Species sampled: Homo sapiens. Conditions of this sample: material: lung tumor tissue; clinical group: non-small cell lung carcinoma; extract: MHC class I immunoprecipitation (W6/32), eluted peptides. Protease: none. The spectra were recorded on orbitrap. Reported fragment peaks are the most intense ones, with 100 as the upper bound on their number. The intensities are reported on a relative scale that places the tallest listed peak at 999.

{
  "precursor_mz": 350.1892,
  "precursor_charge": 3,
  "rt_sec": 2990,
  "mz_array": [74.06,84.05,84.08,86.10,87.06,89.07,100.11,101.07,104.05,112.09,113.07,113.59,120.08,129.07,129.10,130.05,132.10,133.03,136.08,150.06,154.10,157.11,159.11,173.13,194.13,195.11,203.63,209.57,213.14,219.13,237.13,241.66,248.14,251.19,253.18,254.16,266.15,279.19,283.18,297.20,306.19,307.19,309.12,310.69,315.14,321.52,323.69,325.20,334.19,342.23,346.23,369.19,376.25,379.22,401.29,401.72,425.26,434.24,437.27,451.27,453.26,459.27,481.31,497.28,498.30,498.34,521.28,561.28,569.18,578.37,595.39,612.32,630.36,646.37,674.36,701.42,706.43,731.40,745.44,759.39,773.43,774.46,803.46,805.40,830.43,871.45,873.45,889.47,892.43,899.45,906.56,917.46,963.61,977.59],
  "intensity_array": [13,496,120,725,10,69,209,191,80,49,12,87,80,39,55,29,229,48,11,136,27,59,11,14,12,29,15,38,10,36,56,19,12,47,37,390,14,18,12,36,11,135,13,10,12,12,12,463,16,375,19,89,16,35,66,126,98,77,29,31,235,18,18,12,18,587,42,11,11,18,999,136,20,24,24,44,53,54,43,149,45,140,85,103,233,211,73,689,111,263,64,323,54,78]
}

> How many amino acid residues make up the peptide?
Its length is 9 residues.

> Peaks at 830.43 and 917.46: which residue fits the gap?
Gap of 87.03 observed, consistent with residue mass 87.03 for serine (S).

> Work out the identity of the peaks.
y1	132.10
y2	219.13
b2	254.16
b3	369.19
b5	612.32
b6	759.39
b7	830.43
b8	917.46
b2-NH3	237.13
b8-H2O	899.45
a6	731.40
a8	889.47
imm L/I	86.10
imm R-NH3	112.09
imm F	120.08

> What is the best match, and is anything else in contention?
RPDSRFASL
Estimated probability: 0.99

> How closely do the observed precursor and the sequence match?
With a calculated m/z of 350.1893, the error comes to -0.4 ppm.

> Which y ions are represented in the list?
y1 and y2.

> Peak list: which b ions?
b2, b3, b5, b6, b7 and b8.